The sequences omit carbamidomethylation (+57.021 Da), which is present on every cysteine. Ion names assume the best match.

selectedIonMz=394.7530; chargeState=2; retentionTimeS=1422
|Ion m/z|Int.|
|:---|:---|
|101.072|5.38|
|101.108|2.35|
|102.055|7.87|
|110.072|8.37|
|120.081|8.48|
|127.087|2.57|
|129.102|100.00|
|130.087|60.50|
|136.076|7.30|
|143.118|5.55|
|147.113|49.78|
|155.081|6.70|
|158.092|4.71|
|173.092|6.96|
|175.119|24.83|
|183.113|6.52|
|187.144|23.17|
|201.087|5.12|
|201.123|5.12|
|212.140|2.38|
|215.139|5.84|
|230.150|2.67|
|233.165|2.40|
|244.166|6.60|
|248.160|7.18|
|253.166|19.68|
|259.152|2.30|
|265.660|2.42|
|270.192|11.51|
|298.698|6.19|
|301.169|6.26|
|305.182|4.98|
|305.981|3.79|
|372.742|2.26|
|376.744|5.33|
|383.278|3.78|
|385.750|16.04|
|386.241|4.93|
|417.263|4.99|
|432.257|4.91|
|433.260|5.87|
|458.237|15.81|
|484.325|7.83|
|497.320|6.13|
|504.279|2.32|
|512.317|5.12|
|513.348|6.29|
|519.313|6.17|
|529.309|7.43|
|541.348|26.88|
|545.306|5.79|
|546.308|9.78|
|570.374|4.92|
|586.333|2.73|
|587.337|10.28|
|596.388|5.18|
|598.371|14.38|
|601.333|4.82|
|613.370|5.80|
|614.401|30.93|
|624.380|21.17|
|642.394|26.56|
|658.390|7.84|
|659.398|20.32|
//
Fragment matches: 147.113 y(1) +K | 248.160 y(2) +T | 305.182 y(3) +G | 519.313 y(5) +LT | 270.192 b(2) +LR | 383.278 b(3) +L | 484.325 b(4) +T | 541.348 b(5) +G | 642.394 b(6) +T | 129.102 y(1)-H2O | 130.087 y(1)-NH3 | 230.150 y(2)-H2O | 658.390 y(6)-NH3 | 253.166 b(2)-NH3 | 624.380 b(6)-H2O | 513.348 a(5) | 614.401 a(6) | 385.750 precursor-H2O++ | 386.241 precursor-NH3++ | 101.108 imm(K)
Rank 1: LRLTGTK
Confidence: 99%
Lower-ranked matches: none in contention
Theoretical neutral mass: 787.4916 Da
Share of listed intensity explained: 57%
Cleavages seen: 5 of 6
Residues the ladder does not order: L1-R2

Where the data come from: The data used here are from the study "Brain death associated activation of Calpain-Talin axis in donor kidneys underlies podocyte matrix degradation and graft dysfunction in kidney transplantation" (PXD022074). The sample under study is from Homo sapiens. The sample: run type: fraction series; material: kidney cortex biopsy, pooled; fraction: gel slice 06. The enzyme used for digestion was trypsin. What were the spectra measured on? Q Exactive HF.